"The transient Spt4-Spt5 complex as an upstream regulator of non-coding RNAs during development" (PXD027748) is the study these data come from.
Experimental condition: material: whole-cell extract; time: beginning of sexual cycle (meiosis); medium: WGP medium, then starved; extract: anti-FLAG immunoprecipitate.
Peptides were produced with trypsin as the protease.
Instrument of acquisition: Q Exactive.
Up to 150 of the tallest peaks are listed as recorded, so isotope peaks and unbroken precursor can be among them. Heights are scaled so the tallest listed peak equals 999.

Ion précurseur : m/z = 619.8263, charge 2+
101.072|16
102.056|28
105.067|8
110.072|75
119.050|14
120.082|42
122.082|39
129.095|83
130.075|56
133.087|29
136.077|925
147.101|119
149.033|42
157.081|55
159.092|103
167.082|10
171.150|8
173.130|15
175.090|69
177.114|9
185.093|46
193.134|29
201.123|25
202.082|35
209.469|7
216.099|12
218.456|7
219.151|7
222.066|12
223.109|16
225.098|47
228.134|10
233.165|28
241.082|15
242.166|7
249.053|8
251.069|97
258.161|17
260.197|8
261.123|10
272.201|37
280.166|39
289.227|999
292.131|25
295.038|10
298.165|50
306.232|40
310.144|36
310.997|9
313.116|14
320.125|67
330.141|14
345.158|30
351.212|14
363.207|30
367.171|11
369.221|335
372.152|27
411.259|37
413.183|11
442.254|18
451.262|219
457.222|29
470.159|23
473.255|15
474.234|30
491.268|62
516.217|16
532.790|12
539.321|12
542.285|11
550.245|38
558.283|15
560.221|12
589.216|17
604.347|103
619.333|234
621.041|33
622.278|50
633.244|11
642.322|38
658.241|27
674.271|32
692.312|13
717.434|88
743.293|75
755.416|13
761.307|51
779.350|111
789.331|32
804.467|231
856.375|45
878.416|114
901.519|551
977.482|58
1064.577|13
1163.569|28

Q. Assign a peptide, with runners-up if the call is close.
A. SSYPSLLQCLK
P(correct): 0.99
Could also be: none in contention

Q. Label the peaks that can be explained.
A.
m/z 136.077: imm(Y)
m/z 901.519: y8
m/z 804.467: y7
m/z 451.262: y8^2
m/z 604.347: y5
m/z 717.434: y6
m/z 320.125: b3-H2O
m/z 491.268: y4
m/z 411.259: PSLL internal
m/z 310.144: a3
m/z 345.158: LQC internal
m/z 363.207: y3
m/z 474.234: y4-NH3
m/z 442.254: y8-H2O^2
m/z 101.072: imm(Q)
m/z 473.255: y4-H2O
m/z 1064.577: y9
m/z 532.790: y9^2
m/z 539.321: PSLLQ internal
m/z 260.197: y2

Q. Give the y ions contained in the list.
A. y2, y3, y4, y5, y6, y7, y8 and y9.

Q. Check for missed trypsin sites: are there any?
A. Missed sites: 0.

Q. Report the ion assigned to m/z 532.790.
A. It is y9^2 at m/z 532.790: the last 9 residues (YPSLLQCLK), charge 2+.

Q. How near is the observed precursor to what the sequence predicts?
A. Calculated m/z 619.8261 implies an error of +0.3 ppm.